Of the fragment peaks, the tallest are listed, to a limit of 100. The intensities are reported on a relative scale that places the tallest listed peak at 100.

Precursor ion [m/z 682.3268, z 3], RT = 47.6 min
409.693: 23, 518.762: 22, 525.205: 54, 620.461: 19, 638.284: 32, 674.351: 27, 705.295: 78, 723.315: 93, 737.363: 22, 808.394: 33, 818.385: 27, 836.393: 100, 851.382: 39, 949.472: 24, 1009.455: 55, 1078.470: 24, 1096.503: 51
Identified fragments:
  409.693 b8-H2O^2
  518.762 b10^2
  525.205 b5
  638.284 y6
  705.295 b7-H2O
  723.315 b7
  737.363 y7
  808.394 a8
  818.385 y16^2
  836.393 b8
  851.382 y8
  949.472 b9
  1009.455 y10
  1078.470 y11-H2O
  1096.503 y11
Best hit: NAHSDPTLLSGTNVM[Oxidation]EGSAK
Estimated confidence: good
Molecular formula: C83H137N25O33S; Calculated mass: 2043.9531 Da; Precursor mass error: +2.7 ppm; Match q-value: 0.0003; Neutral mass: 2043.959 Da

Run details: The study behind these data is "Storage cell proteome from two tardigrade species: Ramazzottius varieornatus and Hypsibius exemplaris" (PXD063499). Species listed for the study: Ramazzottius varieornatus and Hypsibius exemplaris. Conditions of this sample: material: storage cells; treatment: starved 48 h. Protein digestion was performed with trypsin. Setup: Orbitrap Exploris 480, HCD.